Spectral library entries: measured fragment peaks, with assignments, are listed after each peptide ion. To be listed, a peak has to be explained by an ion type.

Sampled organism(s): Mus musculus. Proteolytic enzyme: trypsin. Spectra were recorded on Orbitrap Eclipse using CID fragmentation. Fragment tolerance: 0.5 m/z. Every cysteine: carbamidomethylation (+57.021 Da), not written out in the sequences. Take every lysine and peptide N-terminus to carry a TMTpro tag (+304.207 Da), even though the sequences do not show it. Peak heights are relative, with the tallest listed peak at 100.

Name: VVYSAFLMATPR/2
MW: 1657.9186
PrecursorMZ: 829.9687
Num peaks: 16
376.32 25 a1
404.27 50 b1
503.33 27 b2
666.57 17 b3
753.32 11 b4
806.58 21 b5-H2O
820.98 21 parent-H2O^2+
906.50 15 y8
971.65 24 b6
993.55 29 y9
1084.59 23 b7
1156.50 75 y10
1157.58 16 y10 isotope
1215.55 14 b8
1255.62 100 y11
1256.47 18 y11 isotope
Est. probability: 99%

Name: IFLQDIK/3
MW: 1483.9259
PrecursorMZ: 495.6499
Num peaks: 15
282.66 6 y2^2+
340.02 20 b3^2+ or y3^2+
404.03 28 b4^2+
418.34 5 b1
451.41 100 y1
461.44 38 b5^2+
518.03 59 b6^2+
564.40 11 y2
565.44 19 b2
678.48 15 b3
679.49 23 y3
680.60 3 y3 isotope
806.52 8 b4
921.54 28 b5
922.48 7 b5 isotope
Est. probability: 90%

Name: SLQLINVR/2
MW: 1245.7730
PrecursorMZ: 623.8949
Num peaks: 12
371.23 19 y3-NH3
388.37 19 y3
392.33 31 b1
505.35 23 b2
615.00 100 parent-H2O^2+
633.38 44 b3
742.54 29 y6
746.57 91 b4
855.70 61 y7
859.59 83 b5
973.69 57 b6
1072.68 53 b7
Est. probability: 99%

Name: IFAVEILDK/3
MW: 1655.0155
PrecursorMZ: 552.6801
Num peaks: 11
397.15 2 y4^2+
432.74 5 b5^2+
451.48 16 y1
489.62 100 b6^2+
566.60 41 y2
603.63 6 b8^2+
679.47 10 y3
680.44 4 y3 isotope
864.58 11 b5
865.54 6 b5 isotope
977.57 3 b6
Est. probability: 99%